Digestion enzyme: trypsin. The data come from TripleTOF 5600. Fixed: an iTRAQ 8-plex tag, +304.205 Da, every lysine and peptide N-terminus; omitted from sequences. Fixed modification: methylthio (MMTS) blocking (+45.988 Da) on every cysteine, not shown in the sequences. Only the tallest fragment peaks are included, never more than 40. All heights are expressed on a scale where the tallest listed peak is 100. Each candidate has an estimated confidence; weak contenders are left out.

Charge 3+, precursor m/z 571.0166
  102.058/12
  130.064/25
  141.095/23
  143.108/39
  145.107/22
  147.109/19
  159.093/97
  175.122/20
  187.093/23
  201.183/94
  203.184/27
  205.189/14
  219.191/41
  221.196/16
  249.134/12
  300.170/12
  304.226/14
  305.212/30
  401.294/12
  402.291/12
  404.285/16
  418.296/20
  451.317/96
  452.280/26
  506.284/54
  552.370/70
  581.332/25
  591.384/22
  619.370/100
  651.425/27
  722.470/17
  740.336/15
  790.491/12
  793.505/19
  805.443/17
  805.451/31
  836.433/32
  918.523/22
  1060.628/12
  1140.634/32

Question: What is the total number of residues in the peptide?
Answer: 10 residues in total.

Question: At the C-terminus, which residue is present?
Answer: Residue: lysine (K).

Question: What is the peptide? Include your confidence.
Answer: SNIWLAAVTK - almost certain

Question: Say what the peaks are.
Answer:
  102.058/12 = ?
  130.064/25 = ?
  141.095/23 = ?
  143.108/39 = ?
  145.107/22 = ?
  147.109/19 = ?
  159.093/97 = imm W
  175.122/20 = ?
  187.093/23 = ?
  201.183/94 = ?
  203.184/27 = ?
  205.189/14 = ?
  219.191/41 = ?
  221.196/16 = ?
  249.134/12 = ?
  300.170/12 = internal IW
  304.226/14 = ?
  305.212/30 = intact tag
  401.294/12 = ?
  402.291/12 = ?
  404.285/16 = ?
  418.296/20 = ?
  451.317/96 = y1
  452.280/26 = ?
  506.284/54 = b2
  552.370/70 = y2
  581.332/25 = ?
  591.384/22 = a3
  619.370/100 = b3
  651.425/27 = y3
  722.470/17 = y4
  740.336/15 = ?
  790.491/12 = ?
  793.505/19 = y5
  805.443/17 = ?
  805.451/31 = b4
  836.433/32 = ?
  918.523/22 = b5
  1060.628/12 = b7
  1140.634/32 = ?

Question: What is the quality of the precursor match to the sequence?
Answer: The error is -0.6 ppm relative to the theoretical m/z of 571.0169.

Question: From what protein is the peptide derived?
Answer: AP-2 complex subunit mu (AP2M1, Q96CW1), residues 61 to 70.

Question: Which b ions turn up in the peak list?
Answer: b2, b3, b4, b5 and b7.

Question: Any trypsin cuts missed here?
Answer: Missed cleavages: none.